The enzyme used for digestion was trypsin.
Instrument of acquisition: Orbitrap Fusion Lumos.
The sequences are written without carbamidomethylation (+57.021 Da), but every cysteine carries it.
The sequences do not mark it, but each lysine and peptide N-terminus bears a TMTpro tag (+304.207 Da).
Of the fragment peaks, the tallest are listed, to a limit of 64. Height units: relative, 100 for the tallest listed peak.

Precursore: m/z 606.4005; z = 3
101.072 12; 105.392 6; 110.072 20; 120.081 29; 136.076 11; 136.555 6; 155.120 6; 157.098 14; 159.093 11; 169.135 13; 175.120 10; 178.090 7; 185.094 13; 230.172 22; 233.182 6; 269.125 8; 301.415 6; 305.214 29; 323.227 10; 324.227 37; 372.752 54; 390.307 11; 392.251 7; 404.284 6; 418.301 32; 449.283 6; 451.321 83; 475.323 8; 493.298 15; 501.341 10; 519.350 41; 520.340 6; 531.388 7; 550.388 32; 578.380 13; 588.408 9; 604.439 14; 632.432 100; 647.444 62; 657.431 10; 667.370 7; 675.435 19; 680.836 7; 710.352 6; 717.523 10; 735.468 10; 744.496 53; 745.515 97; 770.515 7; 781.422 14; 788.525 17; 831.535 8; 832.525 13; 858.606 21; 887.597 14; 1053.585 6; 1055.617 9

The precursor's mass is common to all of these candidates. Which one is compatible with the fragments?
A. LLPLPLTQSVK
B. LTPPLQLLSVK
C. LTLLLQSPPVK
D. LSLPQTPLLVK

C.

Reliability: near certain
Annotation: 101.072: Q immonium, 157.098: SP-CO internal, 185.094: SP internal, 305.214: intact tag, 324.227: y(3)++, 372.752: y(4)++, 390.307: a(1)+, 418.301: b(1)+, 451.321: y(1)+, 501.341: b(2)-H2O+, 519.350: b(2)+, 550.388: y(2)+, 604.439: a(3)+, 632.432: b(3)+, 647.444: y(3)+, 717.523: a(4)+, 744.496: y(4)+, 745.515: b(4)+, 831.535: y(5)+, 858.606: b(5)+
Probably mixed in: LGLSLVVPGGGIK [z=3] - 475.323: b(2)+, 588.408: b(3)+, 675.435: b(4)+, 735.468: y(5)+, 788.525: b(5)+, 832.525: y(6)+, 887.597: b(6)+